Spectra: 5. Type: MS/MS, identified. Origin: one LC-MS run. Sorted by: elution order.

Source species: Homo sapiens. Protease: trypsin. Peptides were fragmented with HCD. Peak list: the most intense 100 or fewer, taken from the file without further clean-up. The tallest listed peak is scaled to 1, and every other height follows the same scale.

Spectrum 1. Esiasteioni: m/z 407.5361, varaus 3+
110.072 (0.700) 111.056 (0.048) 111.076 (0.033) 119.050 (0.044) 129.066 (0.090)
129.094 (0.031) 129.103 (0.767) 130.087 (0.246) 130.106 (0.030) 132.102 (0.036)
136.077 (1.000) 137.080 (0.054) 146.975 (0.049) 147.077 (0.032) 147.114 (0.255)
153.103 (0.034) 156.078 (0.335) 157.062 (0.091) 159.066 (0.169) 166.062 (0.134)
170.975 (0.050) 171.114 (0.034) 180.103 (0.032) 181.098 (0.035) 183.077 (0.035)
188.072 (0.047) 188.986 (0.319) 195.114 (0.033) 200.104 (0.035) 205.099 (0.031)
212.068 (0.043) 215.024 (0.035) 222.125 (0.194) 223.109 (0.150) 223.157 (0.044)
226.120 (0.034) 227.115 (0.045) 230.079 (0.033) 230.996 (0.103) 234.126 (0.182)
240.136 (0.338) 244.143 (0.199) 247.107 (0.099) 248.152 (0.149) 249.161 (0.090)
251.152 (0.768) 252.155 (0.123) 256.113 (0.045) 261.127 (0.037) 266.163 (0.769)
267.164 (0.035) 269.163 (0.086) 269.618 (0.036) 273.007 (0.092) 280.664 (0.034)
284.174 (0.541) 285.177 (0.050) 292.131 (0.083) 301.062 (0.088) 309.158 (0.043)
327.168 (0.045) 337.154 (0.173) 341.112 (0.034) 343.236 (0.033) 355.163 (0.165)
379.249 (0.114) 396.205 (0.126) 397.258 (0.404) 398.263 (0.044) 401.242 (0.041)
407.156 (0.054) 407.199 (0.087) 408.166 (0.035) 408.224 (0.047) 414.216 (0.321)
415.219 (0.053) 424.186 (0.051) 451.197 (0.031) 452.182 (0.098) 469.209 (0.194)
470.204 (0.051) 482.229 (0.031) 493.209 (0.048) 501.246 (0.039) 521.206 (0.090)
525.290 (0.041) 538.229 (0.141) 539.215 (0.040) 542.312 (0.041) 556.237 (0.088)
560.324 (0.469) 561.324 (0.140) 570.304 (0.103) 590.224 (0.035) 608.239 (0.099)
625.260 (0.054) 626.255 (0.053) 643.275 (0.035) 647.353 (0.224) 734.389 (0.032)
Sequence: EKN(+0.98)NSSYIHK, probability 95% / EKNN(+0.98)SSYIHK, probability 5%
Labelled peaks under the best match:
y1 147.114
y2 284.174
y3 397.258
y4 560.324
y4++ 280.664
y5 647.353
y6 734.389
y8++ 482.229
b8++ 469.209
y1-H2O 129.103
y1-NH3 130.087
y2-H2O 266.163
y3-H2O 379.249
y4-H2O 542.312
b2-H2O 240.136
b3-H2O 355.163
b5-H2O 556.237
b6-H2O 643.275
internal YIH 414.216
internal NSSY 452.182
internal SYIH 501.246
imm. H 110.072
imm. Y 136.077
imm. H M+1 111.076
y1-H2O M+1 130.106
imm. Y M+1 137.080
y2-H2O M+1 267.164
y2 M+1 285.177
y3 M+1 398.263
internal YIH M+1 415.219
y4 M+1 561.324

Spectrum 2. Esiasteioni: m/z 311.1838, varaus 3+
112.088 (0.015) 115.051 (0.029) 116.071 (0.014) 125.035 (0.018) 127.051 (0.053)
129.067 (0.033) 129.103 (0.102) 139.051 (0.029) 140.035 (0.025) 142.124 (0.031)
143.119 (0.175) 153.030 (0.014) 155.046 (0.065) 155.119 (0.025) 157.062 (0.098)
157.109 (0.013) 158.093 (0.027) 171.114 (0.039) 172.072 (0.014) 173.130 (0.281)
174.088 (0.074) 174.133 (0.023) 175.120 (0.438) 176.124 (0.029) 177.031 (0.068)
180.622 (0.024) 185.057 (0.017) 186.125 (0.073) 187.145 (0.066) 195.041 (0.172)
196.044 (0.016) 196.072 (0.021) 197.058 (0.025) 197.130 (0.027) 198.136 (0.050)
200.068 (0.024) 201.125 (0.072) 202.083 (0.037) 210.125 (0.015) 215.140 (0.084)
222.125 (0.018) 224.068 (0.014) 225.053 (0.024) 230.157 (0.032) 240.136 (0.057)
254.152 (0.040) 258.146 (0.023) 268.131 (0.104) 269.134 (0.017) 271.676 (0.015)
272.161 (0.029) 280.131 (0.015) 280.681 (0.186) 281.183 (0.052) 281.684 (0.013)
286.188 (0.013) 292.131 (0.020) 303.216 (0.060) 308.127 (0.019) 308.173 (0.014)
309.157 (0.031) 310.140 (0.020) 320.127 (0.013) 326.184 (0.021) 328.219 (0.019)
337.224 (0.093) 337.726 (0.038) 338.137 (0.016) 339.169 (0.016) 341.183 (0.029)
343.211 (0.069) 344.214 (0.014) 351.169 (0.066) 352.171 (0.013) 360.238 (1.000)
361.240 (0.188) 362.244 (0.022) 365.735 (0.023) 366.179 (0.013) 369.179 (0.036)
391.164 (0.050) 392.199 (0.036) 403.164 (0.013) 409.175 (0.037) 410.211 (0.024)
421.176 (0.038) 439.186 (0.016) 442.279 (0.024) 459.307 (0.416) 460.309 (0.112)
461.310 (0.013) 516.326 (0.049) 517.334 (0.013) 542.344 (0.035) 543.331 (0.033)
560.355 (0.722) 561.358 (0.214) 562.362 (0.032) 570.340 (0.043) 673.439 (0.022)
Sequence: NSGITVGKR, probability 99%
Labelled peaks:
y1 175.120
y2 303.216
y3 360.238
y3++ 180.622
y4 459.307
y4++ 230.157
y5 560.355
y5++ 280.681
y6 673.439
y6++ 337.224
y7++ 365.735
b2 202.083
y1-H2O 157.109
y1-NH3 158.093
y2-NH3 286.188
y3-NH3 343.211
y4-NH3 442.279
y5-H2O 542.344
y5-NH3 543.331
y5-H2O++ 271.676
y6-H2O++ 328.219
b2-NH3 185.057
a2 174.088
internal GI-CO 143.119
internal GI 171.114
internal TV-CO 173.130
internal GK 186.125
internal IT-CO 187.145
internal IT-H2O 197.130
internal TV 201.125
internal IT 215.140
internal SGI-H2O 240.136
internal GIT-H2O 254.152
internal SGI 258.146
internal GIT 272.161
imm. R-NH3 112.088
internal TV-CO M+1 174.133
y1 M+1 176.124
y5++ M+1 281.183
y5++ M+2 281.684
y6++ M+1 337.726
y3-NH3 M+1 344.214
y3 M+1 361.240
y3 M+2 362.244
y4 M+1 460.309
y4 M+2 461.310
y5 M+1 561.358
y5 M+2 562.362

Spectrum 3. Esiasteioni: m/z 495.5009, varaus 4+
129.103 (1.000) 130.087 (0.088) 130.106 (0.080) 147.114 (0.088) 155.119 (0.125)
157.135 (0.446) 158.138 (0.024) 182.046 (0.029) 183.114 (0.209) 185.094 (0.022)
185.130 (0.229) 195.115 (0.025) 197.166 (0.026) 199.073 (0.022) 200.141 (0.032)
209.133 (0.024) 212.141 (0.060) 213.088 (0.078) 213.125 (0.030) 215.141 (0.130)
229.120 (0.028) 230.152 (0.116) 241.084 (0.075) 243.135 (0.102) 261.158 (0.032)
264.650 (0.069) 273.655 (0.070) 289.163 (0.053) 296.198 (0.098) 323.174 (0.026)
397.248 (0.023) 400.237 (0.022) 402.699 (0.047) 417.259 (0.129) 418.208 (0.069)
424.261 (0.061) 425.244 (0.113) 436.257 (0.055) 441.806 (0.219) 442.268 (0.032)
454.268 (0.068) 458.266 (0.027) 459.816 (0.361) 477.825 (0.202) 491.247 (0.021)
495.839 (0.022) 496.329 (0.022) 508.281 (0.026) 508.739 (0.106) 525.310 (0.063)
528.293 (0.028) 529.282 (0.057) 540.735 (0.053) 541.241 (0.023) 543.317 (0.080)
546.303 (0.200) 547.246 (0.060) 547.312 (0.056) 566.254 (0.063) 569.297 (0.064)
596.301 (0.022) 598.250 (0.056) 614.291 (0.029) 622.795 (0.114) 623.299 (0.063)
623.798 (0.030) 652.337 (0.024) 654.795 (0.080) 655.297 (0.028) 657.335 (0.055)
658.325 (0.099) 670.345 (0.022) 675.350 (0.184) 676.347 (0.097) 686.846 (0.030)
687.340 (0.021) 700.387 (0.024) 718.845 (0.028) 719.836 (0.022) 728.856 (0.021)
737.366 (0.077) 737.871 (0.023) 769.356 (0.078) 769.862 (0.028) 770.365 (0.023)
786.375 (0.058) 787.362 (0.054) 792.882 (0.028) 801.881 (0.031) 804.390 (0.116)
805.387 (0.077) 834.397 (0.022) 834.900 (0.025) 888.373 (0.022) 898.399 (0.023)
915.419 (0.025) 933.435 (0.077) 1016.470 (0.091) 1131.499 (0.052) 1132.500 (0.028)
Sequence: KALETKLDM(+15.99)EEEERNK, probability 99%
Labelled peaks:
y1 147.114
y2 261.158
y3 417.259
y3++ 209.133
y4 546.303
y4++ 273.655
y5 675.350
y6 804.390
y6++ 402.699
y7 933.435
y8++ 540.735
y9++ 598.250
y10++ 654.795
y11++ 718.845
b2 200.141
b4 442.268
b5 543.317
y1-H2O 129.103
y1-NH3 130.087
y3-NH3 400.237
y4-H2O 528.293
y4-NH3 529.282
y4-H2O++ 264.650
y5-H2O 657.335
y5-NH3 658.325
y6-H2O 786.375
y6-NH3 787.362
y7-H2O 915.419
y8-CH4SO 1016.470
y8-CH4SO++ 508.739
y9-CH4SO 1131.499
y9-CH4SO++ 566.254
y10-CH4SO++ 622.795
y11-CH4SO++ 686.846
b2-NH3 183.114
b3-NH3 296.198
b4-H2O 424.261
b4-NH3 425.244
b4-NH3++ 213.125
b5-H2O 525.310
precursor-NH3++++ 491.247
internal TKLD 458.266
y1-H2O M+1 130.106
y8++ M+1 541.241
y10-CH4SO++ M+1 623.299
y10-CH4SO++ M+2 623.798
y10++ M+1 655.297
y5 M+1 676.347
y6 M+1 805.387
y9-CH4SO M+1 1132.500

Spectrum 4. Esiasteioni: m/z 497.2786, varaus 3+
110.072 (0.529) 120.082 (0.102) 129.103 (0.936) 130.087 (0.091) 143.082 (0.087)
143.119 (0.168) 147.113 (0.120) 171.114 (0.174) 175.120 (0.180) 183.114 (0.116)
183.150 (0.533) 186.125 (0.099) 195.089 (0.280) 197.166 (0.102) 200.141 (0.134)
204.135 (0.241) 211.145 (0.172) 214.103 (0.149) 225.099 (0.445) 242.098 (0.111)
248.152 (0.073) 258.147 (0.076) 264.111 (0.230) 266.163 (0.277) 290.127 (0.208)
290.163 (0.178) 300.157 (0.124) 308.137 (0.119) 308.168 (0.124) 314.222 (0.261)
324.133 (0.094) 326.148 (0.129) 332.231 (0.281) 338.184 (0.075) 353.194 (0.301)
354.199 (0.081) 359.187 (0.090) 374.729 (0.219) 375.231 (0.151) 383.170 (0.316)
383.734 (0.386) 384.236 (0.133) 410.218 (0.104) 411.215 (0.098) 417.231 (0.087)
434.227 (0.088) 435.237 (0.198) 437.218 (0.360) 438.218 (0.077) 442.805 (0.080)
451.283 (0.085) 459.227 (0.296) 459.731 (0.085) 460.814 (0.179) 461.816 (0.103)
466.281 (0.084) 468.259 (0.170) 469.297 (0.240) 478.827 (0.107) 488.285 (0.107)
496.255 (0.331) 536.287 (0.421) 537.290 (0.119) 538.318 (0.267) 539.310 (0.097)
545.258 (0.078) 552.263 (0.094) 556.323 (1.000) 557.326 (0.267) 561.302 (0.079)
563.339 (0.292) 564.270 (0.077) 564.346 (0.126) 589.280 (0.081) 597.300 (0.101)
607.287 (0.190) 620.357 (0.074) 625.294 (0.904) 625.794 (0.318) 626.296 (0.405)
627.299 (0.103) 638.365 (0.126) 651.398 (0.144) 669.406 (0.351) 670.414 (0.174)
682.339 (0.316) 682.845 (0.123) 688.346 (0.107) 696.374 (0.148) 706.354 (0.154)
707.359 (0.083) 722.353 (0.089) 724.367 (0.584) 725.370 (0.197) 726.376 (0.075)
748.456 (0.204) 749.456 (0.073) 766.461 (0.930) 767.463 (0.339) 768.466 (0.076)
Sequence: STHGLEVPLSHKGK, probability 99%
Labelled peaks:
y1 147.113
y2 204.135
y3 332.231
y5 556.323
y6 669.406
y7 766.461
y7++ 383.734
b3 326.148
b4 383.170
b6 625.294
b7 724.367
b8++ 411.215
y1-H2O 129.103
y1-NH3 130.087
y2-H2O 186.125
y3-H2O 314.222
y4-H2O 451.283
y5-H2O 538.318
y6-H2O 651.398
y7-H2O 748.456
y7-H2O++ 374.729
b3-H2O 308.137
b6-H2O 607.287
b7-H2O 706.354
a6 597.300
a7 696.374
internal GL-CO 143.119
internal GL 171.114
internal PL-CO 183.150
internal HG 195.089
internal PL 211.145
internal SH 225.099
internal HK 266.163
internal GLE 300.157
internal LSH 338.184
internal SHK 353.194
internal SHKG 410.218
internal PLSH 435.237
internal HGLE 437.218
internal LSHK 466.281
internal PLSHKG 620.357
imm. H 110.072
internal SHK M+1 354.199
y7-H2O++ M+1 375.231
y7++ M+1 384.236
internal HGLE M+1 438.218
y5 M+1 557.326
b6 M+1 626.296
b6 M+2 627.299
y6 M+1 670.414
b7-H2O M+1 707.359
b7 M+1 725.370
b7 M+2 726.376
y7-H2O M+1 749.456
y7 M+1 767.463
y7 M+2 768.466

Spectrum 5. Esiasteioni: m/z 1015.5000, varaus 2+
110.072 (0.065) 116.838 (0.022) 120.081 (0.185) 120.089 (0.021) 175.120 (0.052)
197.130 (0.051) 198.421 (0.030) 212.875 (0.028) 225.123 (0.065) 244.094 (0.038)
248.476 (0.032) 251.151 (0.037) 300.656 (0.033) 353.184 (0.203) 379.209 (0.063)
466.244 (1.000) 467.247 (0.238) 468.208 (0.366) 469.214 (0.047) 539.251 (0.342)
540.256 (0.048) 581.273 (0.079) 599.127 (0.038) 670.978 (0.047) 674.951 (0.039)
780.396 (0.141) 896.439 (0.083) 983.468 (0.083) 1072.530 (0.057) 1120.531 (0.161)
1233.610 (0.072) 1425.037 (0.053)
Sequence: QLQDAQILHSMAIDSGFR, probability 90%
Labelled peaks:
y1 175.120
y3 379.209
y4 466.244
y5 581.273
y8 896.439
y9 983.468
y10 1120.531
y11 1233.610
b2-NH3 225.123
b3-NH3 353.184
b4-NH3 468.208
b5-NH3 539.251
b7-NH3 780.396
internal QD 244.094
internal LH 251.151
imm. H 110.072
imm. F 120.081
y4 M+1 467.247
b4-NH3 M+1 469.214
b5-NH3 M+1 540.256